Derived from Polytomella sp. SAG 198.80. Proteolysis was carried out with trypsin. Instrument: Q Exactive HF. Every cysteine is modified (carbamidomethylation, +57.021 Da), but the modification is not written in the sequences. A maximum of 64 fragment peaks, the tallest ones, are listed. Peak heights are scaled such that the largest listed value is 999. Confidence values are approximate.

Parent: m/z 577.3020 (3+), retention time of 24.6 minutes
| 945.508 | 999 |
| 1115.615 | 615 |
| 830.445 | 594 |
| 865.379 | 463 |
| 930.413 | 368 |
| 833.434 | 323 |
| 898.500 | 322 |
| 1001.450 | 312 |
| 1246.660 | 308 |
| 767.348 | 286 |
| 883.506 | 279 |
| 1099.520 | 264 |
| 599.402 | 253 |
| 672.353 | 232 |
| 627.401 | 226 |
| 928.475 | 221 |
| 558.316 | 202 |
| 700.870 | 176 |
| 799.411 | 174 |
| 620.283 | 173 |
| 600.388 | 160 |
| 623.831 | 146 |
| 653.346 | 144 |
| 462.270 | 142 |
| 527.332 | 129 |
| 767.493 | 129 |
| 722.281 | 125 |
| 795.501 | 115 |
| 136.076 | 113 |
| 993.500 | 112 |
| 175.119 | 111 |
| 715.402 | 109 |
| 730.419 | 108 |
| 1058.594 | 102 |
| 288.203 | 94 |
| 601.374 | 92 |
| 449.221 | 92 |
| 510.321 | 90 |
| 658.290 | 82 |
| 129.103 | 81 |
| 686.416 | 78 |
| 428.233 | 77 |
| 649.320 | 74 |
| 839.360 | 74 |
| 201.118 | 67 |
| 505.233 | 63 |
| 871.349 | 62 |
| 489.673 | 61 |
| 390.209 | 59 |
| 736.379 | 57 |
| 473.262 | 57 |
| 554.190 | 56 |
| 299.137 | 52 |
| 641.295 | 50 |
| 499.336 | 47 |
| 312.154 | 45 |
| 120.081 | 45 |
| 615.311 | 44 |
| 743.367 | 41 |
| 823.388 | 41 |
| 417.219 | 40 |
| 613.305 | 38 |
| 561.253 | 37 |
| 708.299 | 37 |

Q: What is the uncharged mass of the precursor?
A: 1728.884 Da, found by subtracting 1.00728 from the m/z and multiplying the difference by 3.

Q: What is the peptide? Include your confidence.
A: ESLGPMGINTENALKR
Estimated confidence: confident

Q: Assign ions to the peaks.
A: 175.119 (y1); 312.154 (b3-H2O); 473.262 (y8^2); 558.316 (y10^2); 601.374 (y5); 615.311 (y11-NH3^2); 623.831 (y11^2); 672.353 (y12^2); 700.870 (y13^2); 730.419 (y6); 928.475 (y8-NH3); 945.508 (y8); 1058.594 (y9); 1115.615 (y10); 1246.660 (y11)